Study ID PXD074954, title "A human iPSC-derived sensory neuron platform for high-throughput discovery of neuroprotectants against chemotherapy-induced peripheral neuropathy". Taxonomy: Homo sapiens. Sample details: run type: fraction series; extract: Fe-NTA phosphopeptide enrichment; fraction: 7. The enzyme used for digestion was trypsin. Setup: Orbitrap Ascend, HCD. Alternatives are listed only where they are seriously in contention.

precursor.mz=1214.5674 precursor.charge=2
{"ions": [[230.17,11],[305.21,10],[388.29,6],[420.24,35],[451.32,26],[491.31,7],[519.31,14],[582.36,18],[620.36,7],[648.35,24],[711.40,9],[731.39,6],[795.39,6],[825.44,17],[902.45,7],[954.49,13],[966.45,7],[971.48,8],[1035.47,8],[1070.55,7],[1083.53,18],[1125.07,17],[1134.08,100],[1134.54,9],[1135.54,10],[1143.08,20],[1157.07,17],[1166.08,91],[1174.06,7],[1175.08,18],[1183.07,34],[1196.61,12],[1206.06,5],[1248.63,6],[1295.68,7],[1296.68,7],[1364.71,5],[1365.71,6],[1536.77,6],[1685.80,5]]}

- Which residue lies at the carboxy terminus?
  Lysine, i.e. K.

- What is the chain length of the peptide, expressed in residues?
  A total of 15 residues.

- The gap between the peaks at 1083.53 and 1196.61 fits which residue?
  The gap is 113.08, which matches leucine or isoleucine (L/I), residue mass 113.08.

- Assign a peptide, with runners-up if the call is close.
  (tmtpro)-DVEM(ox)GNS(ph)VIEENEMK(tmtpro) - very high, 99%

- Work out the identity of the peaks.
  305.21 -> tag ion | 420.24 -> b(1)+ | 451.32 -> y(1)+ | 491.31 -> a(2)+ | 519.31 -> b(2)+ | 582.36 -> y(2)+ | 620.36 -> a(3)+ | 648.35 -> b(3)+ | 711.40 -> y(3)+ | 731.39 -> b(4)-CH4SO+ | 795.39 -> b(4)+ | 825.44 -> y(4)+ | 902.45 -> b(6)-CH4SO+ | 954.49 -> y(5)+ | 966.45 -> b(6)+ | 1035.47 -> b(7)-H3PO4+ | 1083.53 -> y(6)+ | 1134.54 -> b(8)-H3PO4+ | 1135.54 -> b(8)-H3PO4+ 13C | 1196.61 -> y(7)+ | 1206.06 -> prec-NH3++ | 1295.68 -> y(8)+ | 1296.68 -> y(8)+ 13C | 1364.71 -> y(9)-H3PO4+ | 1365.71 -> y(9)-H3PO4+ 13C